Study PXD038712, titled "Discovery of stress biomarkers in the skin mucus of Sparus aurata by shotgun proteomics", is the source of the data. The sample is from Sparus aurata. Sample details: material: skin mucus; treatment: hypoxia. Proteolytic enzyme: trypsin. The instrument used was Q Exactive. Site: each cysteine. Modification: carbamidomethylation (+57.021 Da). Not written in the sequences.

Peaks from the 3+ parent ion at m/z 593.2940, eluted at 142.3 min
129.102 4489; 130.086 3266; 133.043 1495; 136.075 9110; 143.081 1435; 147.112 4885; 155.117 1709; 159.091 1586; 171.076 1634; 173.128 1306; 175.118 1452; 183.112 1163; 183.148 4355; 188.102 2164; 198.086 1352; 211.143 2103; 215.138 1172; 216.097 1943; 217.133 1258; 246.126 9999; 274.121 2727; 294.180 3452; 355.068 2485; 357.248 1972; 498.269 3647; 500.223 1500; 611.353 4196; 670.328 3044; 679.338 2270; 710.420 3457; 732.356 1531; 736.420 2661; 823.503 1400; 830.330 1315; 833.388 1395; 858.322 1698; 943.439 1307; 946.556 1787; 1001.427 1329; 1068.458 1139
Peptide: CLFPFGLHCTGMPIK - 90%
Elemental formula: C81H124N20O19S3
Calculated mass: 1776.8514 Da
Precursor mass error: +4.9 ppm
Bond coverage: 5 of 14
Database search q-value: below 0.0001
Order not shown by the fragments: C1-L2, P4-L7, H8-M12, P13-I14
Interpreted peaks: y1-H2O = 129.102, y1-NH3 = 130.086, a1 = 133.043, y1 = 147.112, a2 = 246.126, b2 = 274.121, y3 = 357.248, y12-H2O++ = 670.328, y12++ = 679.338, y8 = 943.439